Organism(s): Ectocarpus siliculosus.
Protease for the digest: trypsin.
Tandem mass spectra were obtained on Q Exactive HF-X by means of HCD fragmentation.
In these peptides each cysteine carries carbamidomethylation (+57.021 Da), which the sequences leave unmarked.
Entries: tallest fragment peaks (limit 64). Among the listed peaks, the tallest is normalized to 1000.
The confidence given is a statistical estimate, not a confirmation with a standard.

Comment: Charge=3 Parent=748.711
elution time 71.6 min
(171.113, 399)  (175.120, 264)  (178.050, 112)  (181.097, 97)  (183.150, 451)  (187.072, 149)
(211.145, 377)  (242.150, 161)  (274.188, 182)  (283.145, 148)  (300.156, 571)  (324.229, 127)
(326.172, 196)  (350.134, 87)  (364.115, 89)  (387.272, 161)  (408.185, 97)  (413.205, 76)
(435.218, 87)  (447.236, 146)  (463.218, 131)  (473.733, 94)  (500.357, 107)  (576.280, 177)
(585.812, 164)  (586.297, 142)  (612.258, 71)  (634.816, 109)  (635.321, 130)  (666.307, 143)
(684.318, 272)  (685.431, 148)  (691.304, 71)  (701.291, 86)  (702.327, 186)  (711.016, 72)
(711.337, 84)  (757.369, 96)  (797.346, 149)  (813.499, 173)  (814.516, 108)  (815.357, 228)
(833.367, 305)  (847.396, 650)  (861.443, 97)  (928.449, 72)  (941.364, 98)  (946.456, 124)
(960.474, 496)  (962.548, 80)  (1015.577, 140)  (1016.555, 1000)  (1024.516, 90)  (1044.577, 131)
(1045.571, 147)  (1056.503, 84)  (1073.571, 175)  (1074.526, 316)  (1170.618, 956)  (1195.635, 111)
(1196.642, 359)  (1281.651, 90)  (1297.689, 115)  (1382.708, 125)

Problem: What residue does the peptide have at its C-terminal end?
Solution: K = lysine.

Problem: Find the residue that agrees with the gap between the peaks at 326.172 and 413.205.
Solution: The distance between the peaks is 87.033, which fits the residue mass of serine (S), 87.032.

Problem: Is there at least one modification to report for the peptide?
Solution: No, there is none to report.

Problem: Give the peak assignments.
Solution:
y3	447.236
y4	576.280
y5	691.304
y7	847.396
y8	960.474
y9	1073.571
y10	1170.618
y10²⁺	585.812
b2	211.145
b3	326.172
b4	413.205
b7	702.327
b8	833.367
b9	946.456
b10	1074.526
y11-NH3	1281.651
b7-H2O	684.318
b8-H2O	815.357
b9-H2O	928.449
b10-H2O	1056.503
a2	183.150
int. LQ	242.150
int. PLI	324.229

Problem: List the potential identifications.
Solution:
1. PLDSTSTMLQPLIVGDEHYK, 99%

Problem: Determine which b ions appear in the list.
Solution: b2, b3, b4, b7, b8, b9 and b10.